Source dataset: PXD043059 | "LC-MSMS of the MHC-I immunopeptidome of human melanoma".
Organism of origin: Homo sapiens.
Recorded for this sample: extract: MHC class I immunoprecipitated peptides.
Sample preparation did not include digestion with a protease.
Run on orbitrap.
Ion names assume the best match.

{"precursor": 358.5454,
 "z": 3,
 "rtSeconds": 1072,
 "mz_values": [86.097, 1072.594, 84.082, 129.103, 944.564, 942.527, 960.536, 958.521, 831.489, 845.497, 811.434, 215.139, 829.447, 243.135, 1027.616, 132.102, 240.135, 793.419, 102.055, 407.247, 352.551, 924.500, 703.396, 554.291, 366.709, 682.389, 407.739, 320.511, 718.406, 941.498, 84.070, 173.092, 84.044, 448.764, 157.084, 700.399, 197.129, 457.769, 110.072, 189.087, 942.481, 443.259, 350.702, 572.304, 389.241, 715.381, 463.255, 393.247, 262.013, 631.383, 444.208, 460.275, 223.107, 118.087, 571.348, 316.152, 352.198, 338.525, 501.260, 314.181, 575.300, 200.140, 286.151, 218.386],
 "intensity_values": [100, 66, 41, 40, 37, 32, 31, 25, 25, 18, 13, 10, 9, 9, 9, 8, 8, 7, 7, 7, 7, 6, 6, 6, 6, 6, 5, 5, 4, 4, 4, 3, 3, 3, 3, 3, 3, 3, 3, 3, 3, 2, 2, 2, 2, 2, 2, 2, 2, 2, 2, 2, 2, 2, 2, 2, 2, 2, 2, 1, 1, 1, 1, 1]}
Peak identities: y1 at 132.102, y3 at 389.241, y4 at 460.275, y5 at 575.300, y6 at 703.396, y6++ at 352.198, y7 at 831.489, y8 at 960.536, b2 at 243.135, b7++ at 407.247, b8 at 942.527, y7-NH3++ at 407.739, b8-H2O at 924.500, b8-NH3++ at 463.255, a2 at 215.139, int. KKDA at 443.259, int. DAKE at 444.208, imm. E-H2O at 84.044, imm. K-NH3 at 84.082, imm. L/I at 86.097, imm. E at 102.055
Proposed peptides: {"LEKKDAKEI": "probable, 95%"}
Modifications: none | Elemental formula: C47H84N12O16 | Share of listed intensity explained: 48% | Bond coverage: 8 of 8 | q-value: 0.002 | Protein: Myb-binding protein 1A (MYBBP1A, Q9BQG0) | Residues: 1149-1157 | Taxon: Homo sapiens | Observed mass: 1072.614 Da | Residues the ladder does not order: none